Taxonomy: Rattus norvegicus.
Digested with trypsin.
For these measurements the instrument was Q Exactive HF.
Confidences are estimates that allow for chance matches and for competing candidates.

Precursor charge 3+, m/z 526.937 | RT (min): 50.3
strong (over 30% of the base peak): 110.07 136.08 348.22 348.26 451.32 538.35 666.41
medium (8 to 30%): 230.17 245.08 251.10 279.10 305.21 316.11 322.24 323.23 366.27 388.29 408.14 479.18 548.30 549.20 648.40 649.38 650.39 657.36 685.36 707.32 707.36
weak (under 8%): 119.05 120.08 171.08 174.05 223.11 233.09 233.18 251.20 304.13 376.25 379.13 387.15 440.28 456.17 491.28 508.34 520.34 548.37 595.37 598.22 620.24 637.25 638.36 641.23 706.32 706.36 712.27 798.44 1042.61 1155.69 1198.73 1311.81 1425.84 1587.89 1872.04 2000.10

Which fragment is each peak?
| m/z | ion |
|---|---|
| 451.32 | y1 +K(tmtpro) |
| 538.35 | y2 +S |
| 666.41 | y3 +Q |
| 279.10 | b2 +YD |
| 408.14 | b3 +E |
| 479.18 | b4 +A |
| 637.25 | b6 +AS |
| 520.34 | y2-18 |
| 648.40 | y3-18 |
| 649.38 | y3-17 |
| 251.10 | a2 |
| 316.11 | int. DEA |
| 387.15 | int. DEAA |
| 136.08 | immonium Y |
| 305.21 | whole tag |

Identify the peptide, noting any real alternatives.
YDEAASYIQSK(tmtpro)
Est. probability: 99%

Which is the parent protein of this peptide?
Guanine nucleotide-binding protein G(i) subunit alpha-2 (Gnai2, P04897), residues 297 to 307; it is shared, with other genes numbering 1.

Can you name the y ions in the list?
y1, y2 and y3.